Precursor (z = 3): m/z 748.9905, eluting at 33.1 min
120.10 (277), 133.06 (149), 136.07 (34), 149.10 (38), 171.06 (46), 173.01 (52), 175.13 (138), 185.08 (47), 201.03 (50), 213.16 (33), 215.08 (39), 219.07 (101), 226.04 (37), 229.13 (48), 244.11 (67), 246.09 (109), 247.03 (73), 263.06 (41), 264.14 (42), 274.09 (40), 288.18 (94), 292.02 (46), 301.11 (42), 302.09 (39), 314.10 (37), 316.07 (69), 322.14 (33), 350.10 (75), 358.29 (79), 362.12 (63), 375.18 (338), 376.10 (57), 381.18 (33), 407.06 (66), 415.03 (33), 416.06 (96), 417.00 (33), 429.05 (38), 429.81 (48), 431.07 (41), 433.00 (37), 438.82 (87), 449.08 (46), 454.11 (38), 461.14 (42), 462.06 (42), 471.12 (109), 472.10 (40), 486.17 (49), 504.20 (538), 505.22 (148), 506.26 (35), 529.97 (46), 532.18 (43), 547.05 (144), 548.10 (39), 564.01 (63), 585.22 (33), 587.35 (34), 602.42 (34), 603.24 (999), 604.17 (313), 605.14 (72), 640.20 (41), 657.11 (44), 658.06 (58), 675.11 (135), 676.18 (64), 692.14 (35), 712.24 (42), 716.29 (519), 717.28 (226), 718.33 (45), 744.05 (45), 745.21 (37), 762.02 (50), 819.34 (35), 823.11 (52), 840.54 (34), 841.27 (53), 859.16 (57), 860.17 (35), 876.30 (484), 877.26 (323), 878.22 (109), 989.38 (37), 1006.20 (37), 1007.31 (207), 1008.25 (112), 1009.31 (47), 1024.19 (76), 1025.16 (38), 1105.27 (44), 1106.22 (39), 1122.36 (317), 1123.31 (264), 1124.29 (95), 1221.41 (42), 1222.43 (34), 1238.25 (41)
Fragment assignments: 120.10 -> immonium F, 173.01 -> b2, 175.13 -> y1, 288.18 -> y2, 301.11 -> b3, 375.18 -> y3, 376.10 -> y3 13C, 416.06 -> b4, 417.00 -> b4 13C, 438.82 -> y7++, 486.17 -> y4-H2O, 504.20 -> y4, 505.22 -> y4 13C, 547.05 -> b5, 548.10 -> b5 13C, 585.22 -> y5-H2O, 603.24 -> y5, 604.17 -> y5 13C, 657.11 -> b6-H2O, 658.06 -> b6-NH3, 675.11 -> b6, 676.18 -> b6 13C, 716.29 -> y6, 717.28 -> y6 13C, 859.16 -> b8-H2O, 876.30 -> y7, 989.38 -> y8-H2O, 1006.20 -> b9-H2O, 1007.31 -> y8, 1008.25 -> y8 13C, 1024.19 -> b9, 1025.16 -> b9 13C, 1122.36 -> y9
Sequence: GDQDMQSDFVDMC[Carbamidomethyl]IVESLR, high
Mods: carbamidomethylation on C13
Formula: C91H145N25O35S3
Cleavages seen: 15 of 18
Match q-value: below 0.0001
Source protein: Integrator complex subunit 6 (IntS6, Q9W485)
Residues: 1227-1245
Taxon: Drosophila melanogaster
Order not shown by the fragments: G1-D2, S7-F9

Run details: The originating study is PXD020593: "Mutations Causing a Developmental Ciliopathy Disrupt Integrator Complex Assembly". Species listed for the study: Drosophila melanogaster and Homo sapiens. Recorded for this sample: strain: S2. The protein sample was treated with trypsin for digestion. For these measurements the instrument was Orbitrap Fusion. Fragments were measured at unit resolution, so match them within 0.5 m/z.